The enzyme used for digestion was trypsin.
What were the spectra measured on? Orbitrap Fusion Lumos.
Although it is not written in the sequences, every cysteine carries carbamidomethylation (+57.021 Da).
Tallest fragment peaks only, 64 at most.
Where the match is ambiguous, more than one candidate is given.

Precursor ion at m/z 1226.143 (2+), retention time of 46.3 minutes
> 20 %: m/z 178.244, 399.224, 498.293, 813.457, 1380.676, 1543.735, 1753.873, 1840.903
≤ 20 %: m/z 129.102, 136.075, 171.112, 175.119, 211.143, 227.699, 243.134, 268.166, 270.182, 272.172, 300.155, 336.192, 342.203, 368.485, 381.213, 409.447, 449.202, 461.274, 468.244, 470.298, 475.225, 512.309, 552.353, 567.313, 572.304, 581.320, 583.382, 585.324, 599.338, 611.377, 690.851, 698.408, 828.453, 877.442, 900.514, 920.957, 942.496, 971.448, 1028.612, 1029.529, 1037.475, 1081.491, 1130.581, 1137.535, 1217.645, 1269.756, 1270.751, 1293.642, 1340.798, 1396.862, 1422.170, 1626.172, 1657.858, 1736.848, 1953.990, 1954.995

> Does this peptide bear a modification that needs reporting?
Nope.

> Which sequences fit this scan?
VGIEVLSPIYSYTSEPIKNGER
Assignment confidence: 0.99
Other contenders: none in contention

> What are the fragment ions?
  1753.873 y15
  399.224 b4
  1840.903 y16
  813.457 y7
  1380.676 y12
  1543.735 y13
  498.293 b5
  1954.995 y17 isotope
  470.298 a5
  1293.642 y11
  1130.581 y10
  1953.990 y17
  300.155 int. GIE
  1029.529 y9
  475.225 y4
  136.075 immonium Y
  877.442 y15(2+)
  1736.848 y15-17
  342.203 int. IEV
  171.112 int. GI
  920.957 y16(2+)
  583.382 a6
  270.182 b3
  611.377 b6
  381.213 b4-18
  942.496 y8
  698.408 b7
  175.119 y1
  129.102 a2
  211.143 int. PI
  243.134 int. IE

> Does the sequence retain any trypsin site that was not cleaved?
1, located after K18.

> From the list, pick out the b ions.
b3, b4, b5, b6 and b7.

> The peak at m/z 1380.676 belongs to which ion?
m/z 1380.676 corresponds to y12, i.e. the last 12 residues (SYTSEPIKNGER), charge 1+.

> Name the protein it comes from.
Uncharacterized protein (CTM46_04825, A0A2D3LJU3), residues 100 to 121 (not unique: other genes encoding it, 8).